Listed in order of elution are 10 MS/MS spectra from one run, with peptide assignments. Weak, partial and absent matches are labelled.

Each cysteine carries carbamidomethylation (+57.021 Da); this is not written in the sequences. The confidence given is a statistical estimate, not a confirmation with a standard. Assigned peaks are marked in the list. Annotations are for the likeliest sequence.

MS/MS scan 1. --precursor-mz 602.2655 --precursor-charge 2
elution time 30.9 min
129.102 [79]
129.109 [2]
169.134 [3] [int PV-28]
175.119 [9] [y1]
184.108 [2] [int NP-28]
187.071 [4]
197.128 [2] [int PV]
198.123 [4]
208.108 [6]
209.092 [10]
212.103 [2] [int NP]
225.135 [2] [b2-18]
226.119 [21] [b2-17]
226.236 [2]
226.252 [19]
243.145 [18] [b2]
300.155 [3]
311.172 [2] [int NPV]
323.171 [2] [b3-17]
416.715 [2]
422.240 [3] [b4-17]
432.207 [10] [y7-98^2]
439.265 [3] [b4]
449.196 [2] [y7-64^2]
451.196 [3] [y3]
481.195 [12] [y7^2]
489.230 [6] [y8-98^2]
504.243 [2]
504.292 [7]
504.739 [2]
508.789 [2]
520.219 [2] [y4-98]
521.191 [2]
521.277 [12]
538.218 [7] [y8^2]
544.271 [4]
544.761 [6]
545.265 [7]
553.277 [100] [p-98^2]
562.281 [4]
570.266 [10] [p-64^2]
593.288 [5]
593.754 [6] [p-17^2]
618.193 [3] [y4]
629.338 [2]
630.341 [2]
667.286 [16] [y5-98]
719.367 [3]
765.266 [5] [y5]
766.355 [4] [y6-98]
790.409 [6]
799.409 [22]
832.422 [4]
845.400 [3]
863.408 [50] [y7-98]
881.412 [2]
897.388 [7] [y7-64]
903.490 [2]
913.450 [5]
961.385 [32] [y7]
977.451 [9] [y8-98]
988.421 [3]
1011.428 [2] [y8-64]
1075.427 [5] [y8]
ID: KNPVFS(+79.97)M(+15.99)ER [99%]
Mods: phosphorylation on S6 and oxidation on M7
Residues whose order the peaks leave open: P3-V4, M7-E8

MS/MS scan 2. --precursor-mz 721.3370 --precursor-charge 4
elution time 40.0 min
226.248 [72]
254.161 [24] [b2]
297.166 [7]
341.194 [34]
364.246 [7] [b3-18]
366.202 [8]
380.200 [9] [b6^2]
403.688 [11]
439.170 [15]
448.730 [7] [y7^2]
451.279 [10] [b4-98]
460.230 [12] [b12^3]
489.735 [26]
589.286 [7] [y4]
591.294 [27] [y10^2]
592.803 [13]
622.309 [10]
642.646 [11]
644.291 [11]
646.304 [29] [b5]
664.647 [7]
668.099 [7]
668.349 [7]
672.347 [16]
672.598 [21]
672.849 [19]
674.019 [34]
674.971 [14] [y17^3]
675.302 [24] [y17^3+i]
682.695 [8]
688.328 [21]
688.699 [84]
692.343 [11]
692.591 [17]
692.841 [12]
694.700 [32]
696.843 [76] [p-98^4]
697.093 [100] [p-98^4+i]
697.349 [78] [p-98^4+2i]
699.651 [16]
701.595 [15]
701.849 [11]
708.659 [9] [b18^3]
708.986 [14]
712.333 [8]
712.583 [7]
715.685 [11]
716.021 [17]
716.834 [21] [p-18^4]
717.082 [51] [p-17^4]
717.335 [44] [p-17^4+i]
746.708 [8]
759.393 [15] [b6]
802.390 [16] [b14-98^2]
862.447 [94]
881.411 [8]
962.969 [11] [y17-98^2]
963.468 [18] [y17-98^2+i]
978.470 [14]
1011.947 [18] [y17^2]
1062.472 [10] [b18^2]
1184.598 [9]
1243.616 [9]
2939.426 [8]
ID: RPKS(+79.97)PITPSGYNRS(+79.97)PSTHIGHNYR [55%]; alternatively RPKSPIT(+79.97)PSGYNRS(+79.97)PSTHIGHNYR [10%]; alternatively RPKS(+79.97)PITPS(+79.97)GYNRSPSTHIGHNYR [10%]; alternatively RPKS(+79.97)PITPSGY(+79.97)NRSPSTHIGHNYR [5%]

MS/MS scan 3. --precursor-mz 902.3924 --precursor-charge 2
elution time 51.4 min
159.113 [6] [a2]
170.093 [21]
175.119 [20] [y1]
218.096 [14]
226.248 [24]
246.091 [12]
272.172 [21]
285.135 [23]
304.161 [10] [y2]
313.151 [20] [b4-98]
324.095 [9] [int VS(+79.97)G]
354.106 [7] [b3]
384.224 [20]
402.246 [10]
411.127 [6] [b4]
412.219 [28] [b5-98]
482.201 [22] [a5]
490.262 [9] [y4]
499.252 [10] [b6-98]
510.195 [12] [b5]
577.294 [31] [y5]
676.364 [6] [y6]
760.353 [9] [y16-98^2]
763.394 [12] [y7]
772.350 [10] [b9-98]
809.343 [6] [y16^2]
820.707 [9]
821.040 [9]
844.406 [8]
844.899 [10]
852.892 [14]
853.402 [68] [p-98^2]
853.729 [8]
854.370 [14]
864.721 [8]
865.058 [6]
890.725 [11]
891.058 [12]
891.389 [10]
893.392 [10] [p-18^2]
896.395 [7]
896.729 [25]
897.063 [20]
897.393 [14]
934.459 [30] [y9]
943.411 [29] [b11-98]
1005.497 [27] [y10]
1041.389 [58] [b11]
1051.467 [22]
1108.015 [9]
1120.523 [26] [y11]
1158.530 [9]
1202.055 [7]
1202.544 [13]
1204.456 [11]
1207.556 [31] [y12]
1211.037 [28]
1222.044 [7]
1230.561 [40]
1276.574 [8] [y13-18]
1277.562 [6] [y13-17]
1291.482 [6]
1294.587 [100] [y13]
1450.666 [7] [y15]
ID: SVS(+79.97)GVSSDAGNSVSSVER [90%]; alternatively S(+79.97)VSGVSSDAGNSVSSVER [10%]
Mods: phosphorylation on S3
Residues whose order the peaks leave open: S1-V2, G10-N11, S15-V16

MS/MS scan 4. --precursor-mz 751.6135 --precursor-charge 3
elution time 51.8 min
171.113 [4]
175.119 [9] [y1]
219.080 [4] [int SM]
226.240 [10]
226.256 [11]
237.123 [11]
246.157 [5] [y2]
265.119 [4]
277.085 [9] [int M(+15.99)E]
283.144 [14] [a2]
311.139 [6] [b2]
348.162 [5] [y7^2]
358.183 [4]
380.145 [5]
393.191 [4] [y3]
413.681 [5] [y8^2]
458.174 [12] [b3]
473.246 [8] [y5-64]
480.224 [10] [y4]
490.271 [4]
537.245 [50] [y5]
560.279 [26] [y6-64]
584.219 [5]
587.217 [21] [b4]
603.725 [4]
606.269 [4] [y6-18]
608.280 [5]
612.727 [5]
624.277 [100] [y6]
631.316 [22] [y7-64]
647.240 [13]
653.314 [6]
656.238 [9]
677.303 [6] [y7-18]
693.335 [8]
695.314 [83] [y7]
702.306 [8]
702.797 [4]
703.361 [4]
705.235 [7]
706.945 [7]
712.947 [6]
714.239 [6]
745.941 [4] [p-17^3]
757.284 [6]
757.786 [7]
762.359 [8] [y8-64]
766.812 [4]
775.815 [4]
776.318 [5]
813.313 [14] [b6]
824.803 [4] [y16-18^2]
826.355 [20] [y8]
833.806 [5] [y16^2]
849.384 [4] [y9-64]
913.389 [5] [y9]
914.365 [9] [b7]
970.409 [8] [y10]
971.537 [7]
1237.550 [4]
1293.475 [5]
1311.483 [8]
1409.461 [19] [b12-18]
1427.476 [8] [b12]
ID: FYM(+15.99)EPETS(+79.97)DSGSMASGSM(+15.99)AR [45%]; alternatively FYM(+15.99)EPETSDS(+79.97)GSMASGSM(+15.99)AR [45%]

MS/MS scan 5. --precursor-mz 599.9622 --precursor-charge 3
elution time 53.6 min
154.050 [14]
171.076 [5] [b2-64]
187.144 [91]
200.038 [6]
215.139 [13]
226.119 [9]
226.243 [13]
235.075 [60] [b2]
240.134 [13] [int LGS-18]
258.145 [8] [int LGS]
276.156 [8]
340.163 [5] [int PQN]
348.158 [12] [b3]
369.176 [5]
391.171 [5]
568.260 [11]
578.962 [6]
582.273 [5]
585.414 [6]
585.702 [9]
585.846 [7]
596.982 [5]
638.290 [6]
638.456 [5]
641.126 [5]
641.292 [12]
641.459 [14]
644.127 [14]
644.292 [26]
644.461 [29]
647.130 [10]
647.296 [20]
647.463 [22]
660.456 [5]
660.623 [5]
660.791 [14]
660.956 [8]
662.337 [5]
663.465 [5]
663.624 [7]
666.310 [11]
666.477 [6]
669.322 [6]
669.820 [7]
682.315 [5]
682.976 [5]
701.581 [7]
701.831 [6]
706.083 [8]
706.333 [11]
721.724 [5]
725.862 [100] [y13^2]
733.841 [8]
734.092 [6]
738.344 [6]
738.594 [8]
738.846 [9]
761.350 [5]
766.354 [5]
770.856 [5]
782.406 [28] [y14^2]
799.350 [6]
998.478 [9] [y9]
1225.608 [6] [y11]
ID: SM(+15.99)IPQNLGSFKEESSK [90%]
Mods: oxidation on M2
Residues whose order the peaks leave open: S1-M2, P4-Q5, N6-L7, G8-K16

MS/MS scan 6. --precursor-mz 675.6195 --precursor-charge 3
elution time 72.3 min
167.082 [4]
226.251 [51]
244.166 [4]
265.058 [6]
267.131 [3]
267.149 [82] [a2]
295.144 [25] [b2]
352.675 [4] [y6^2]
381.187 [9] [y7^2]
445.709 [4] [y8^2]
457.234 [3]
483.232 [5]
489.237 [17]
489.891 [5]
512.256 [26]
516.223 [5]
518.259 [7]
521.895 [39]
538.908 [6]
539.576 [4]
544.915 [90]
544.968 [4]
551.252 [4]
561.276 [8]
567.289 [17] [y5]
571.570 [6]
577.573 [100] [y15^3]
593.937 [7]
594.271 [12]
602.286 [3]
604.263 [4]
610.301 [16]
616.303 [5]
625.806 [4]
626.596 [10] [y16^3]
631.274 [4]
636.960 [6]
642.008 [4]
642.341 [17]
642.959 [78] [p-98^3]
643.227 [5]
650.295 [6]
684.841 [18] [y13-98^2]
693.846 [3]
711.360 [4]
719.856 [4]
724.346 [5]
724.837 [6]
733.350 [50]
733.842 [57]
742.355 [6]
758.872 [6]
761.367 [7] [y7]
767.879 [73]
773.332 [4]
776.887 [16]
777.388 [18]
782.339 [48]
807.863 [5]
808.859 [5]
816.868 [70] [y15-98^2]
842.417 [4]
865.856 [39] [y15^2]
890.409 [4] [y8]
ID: FFPS(+79.97)PGRS(+79.97)VEGHSFTGR [90%]
Mods: phosphorylation on S4 and phosphorylation on S8
Residues whose order the peaks leave open: P3-V9, S13-R17

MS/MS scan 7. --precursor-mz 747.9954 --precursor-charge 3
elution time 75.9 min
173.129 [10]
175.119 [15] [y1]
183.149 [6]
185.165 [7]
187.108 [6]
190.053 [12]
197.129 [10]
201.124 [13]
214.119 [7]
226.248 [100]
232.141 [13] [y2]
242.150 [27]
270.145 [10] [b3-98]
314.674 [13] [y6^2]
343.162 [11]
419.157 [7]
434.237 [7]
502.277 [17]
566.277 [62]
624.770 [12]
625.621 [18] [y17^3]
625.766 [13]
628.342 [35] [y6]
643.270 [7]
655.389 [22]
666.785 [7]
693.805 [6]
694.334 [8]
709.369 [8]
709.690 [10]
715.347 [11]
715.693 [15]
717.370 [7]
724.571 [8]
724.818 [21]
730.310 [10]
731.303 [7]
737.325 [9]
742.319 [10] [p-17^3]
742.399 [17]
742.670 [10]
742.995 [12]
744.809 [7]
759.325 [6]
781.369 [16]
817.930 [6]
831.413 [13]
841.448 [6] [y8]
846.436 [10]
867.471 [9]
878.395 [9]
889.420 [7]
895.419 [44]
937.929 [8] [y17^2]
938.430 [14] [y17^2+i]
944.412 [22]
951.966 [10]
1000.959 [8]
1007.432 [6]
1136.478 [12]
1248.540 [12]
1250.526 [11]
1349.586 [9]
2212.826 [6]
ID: S(+79.97)SLPPS(+79.97)PCKESAVNPLADGR [35%]; alternatively SS(+79.97)LPPS(+79.97)PCKESAVNPLADGR [20%]; alternatively S(+79.97)SLPPSPCKES(+79.97)AVNPLADGR [15%]; alternatively SS(+79.97)LPPSPCKES(+79.97)AVNPLADGR [15%]

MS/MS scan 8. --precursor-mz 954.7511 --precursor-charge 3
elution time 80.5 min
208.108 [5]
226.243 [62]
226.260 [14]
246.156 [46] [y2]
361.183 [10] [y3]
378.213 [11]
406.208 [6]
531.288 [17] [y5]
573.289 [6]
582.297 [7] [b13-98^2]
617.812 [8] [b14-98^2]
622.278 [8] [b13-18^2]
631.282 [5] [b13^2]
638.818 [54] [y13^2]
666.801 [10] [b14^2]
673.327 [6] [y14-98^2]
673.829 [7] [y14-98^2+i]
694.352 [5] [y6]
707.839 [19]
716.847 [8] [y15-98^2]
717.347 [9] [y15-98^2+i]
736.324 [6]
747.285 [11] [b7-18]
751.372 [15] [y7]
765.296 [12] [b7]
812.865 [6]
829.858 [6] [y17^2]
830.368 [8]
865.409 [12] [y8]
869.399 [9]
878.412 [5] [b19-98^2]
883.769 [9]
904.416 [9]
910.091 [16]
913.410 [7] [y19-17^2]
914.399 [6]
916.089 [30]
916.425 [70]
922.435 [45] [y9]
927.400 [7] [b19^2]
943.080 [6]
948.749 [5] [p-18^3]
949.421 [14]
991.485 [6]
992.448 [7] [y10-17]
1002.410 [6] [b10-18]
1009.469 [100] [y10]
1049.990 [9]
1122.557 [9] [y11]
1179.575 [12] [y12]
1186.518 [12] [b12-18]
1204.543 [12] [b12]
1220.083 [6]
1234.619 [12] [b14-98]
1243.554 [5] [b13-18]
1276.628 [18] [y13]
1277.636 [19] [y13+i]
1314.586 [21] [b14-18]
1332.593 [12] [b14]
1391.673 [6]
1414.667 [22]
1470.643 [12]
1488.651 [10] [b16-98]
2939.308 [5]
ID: EGAS(+79.97)PSRPASALGASS(+79.97)PGISGNGYGLDAR [95%]
Mods: phosphorylation on S4 and phosphorylation on S16
Residues whose order the peaks leave open: E1-R7, P8-L12, S15-S16, G25-L26, A28-R29

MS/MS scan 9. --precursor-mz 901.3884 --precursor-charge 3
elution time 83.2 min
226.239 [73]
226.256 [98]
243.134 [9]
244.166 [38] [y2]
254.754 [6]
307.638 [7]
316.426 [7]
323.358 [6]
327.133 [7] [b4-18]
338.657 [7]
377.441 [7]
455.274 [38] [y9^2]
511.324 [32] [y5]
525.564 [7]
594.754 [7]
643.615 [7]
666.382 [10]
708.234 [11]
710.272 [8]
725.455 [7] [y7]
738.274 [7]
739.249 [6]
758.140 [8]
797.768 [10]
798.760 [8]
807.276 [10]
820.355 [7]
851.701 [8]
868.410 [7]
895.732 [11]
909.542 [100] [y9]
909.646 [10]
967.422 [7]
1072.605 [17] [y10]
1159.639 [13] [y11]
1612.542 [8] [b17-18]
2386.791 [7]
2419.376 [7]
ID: TAGDGADS(+79.97)AEDSGNSQSYPSTLPGIPK [15%]; alternatively T(+79.97)AGDGADSAEDSGNSQSYPSTLPGIPK [15%]; alternatively TAGDGADSAEDSGNS(+79.97)QSYPSTLPGIPK [15%]; alternatively TAGDGADSAEDS(+79.97)GNSQSYPSTLPGIPK [15%]

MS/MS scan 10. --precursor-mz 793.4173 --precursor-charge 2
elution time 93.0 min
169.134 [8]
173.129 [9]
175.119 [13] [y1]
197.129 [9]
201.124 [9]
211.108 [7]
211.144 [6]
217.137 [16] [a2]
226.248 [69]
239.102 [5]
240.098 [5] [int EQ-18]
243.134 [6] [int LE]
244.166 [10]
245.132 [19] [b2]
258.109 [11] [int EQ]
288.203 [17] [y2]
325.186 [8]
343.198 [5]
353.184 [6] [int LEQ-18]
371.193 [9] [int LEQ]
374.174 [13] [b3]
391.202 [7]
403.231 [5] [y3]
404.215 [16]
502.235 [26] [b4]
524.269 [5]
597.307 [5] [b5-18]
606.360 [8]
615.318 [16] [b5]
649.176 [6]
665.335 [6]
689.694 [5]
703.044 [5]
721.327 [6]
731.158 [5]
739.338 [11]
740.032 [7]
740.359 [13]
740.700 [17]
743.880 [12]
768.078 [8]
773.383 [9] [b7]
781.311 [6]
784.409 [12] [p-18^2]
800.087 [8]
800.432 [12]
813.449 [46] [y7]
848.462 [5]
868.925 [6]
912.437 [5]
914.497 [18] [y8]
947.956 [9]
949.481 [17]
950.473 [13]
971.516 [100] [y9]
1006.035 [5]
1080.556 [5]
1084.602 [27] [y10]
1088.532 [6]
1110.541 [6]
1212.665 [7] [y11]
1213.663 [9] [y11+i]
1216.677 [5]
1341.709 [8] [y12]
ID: MLEQIGTPEALDLR [99%]
Mods: none
Residues whose order the peaks leave open: M1-L2, P8-L11

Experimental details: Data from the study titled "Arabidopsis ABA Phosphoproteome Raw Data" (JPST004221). Sample: Arabidopsis thaliana. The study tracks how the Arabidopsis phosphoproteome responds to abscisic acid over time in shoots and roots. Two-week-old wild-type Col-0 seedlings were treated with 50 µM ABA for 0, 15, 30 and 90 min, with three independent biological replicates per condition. The sample: strain: Col-0; genotype: wild type; material: root; treatment: abscisic acid (ABA); dose: 50 µM; time: 0 min; extract: phosphopeptide enrichment (HAMMOC). Peptides were generated by digestion with trypsin. Fragmentation: HCD; instrument: Q Exactive.